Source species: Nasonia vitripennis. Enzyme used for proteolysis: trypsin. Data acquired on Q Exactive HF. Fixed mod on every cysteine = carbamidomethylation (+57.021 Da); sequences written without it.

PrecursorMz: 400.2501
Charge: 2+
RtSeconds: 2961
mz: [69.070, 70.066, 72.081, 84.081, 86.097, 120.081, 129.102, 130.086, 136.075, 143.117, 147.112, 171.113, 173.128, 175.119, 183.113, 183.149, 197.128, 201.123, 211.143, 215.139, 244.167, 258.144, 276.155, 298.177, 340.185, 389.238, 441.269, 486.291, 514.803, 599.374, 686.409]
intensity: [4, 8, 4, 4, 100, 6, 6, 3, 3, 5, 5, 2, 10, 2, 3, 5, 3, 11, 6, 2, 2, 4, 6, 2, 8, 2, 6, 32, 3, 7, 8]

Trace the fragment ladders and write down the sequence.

Converting the precursor at m/z 400.2501 (2+) to neutral mass gives 798.486 Da.

Starting from water plus a proton (19.018), the y series reads from the C-terminus:
y1 147.112: +128.094 = K
y2 276.155: +129.043 = E
y3 389.238: +113.083 = L/I
y4 486.291: +97.053 = P
y5 599.374: +113.083 = L/I
y6 686.409: +87.035 = S
Gap between the last y ion and the whole peptide (MH+): 113.08 = L/I

The peptide matched here is ISLPLEK; its mass is calculated as 798.485 Da. Caveat: nothing in these steps tells L from I.

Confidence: almost certain
Fragment annotation:
- 70.066: P immonium
- 84.081: K-NH3 immonium
- 86.097: L/I immonium
- 129.102: y1-H2O
- 130.086: y1-NH3
- 147.112: y1
- 173.128: a2
- 183.113: b2-H2O
- 183.149: internal-LP-CO
- 201.123: b2
- 211.143: internal-LP
- 258.144: y2-H2O
- 276.155: y2
- 298.177: internal-SLP
- 340.185: internal-PLE
- 389.238: y3
- 486.291: y4
- 599.374: y5
- 686.409: y6